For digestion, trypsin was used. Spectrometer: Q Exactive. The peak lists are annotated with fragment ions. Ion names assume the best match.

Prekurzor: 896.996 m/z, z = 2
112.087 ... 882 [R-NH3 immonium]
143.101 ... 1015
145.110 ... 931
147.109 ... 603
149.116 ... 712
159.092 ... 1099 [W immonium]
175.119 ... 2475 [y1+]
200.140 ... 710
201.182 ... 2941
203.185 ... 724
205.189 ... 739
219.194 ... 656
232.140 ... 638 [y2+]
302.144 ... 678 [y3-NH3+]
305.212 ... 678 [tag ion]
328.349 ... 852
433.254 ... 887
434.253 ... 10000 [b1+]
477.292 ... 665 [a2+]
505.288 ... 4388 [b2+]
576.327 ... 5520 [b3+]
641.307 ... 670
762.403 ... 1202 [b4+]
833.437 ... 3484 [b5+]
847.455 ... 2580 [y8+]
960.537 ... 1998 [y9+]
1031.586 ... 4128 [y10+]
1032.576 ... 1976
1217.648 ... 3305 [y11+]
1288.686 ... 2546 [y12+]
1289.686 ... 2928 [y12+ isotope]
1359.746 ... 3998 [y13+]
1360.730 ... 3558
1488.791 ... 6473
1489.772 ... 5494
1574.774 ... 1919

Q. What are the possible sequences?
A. (+304.21)-EAAWAISNLTISGR
P(correct): 0.99

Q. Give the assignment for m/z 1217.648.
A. At m/z 1217.648 the ion is y11+, which denotes the last 11 residues (WAISNLTISGR), charge 1+.

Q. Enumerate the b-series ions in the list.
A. b1, b2, b3, b4 and b5.

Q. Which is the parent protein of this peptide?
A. Importin alpha 4 (A0A8K0Y7P9), residues 205 to 218.